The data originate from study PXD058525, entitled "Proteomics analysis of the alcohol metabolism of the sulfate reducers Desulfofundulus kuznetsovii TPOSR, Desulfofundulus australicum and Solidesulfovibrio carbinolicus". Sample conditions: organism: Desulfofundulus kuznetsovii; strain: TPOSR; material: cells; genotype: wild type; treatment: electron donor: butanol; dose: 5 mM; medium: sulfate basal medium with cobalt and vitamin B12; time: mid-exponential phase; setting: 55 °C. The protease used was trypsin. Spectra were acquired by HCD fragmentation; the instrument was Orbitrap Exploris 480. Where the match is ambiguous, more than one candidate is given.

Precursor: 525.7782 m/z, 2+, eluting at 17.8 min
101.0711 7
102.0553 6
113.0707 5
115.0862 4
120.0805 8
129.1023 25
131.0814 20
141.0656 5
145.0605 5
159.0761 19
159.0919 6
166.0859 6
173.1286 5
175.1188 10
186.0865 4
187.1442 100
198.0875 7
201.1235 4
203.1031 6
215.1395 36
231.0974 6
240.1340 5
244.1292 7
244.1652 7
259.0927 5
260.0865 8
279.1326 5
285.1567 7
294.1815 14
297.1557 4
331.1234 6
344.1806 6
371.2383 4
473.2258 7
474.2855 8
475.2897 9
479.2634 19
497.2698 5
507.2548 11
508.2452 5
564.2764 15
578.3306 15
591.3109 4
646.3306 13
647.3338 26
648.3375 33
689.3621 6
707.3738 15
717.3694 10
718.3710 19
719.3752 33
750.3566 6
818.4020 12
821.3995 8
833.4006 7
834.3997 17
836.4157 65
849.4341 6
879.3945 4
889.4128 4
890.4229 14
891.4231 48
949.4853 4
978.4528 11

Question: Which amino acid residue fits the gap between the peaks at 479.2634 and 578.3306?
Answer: Gap 99.0672: valine (V), residue mass 99.0684.

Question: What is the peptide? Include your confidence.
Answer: {"TLEEVGQKF": 0.99}

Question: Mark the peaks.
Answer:
y1 166.0859
y2 294.1815
y4 479.2634
y4^2 240.1340
y5 578.3306
y6 707.3738
y7 836.4157
b2 215.1395
b3 344.1806
b4 473.2258
y6-H2O 689.3621
y7-H2O 818.4020
a2 187.1442
VGQ internal 285.1567
Q immonium 101.0711
E immonium 102.0553
F immonium 120.0805

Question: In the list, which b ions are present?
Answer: b2, b3 and b4.

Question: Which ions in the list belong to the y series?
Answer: y1, y2, y4, y5, y6 and y7.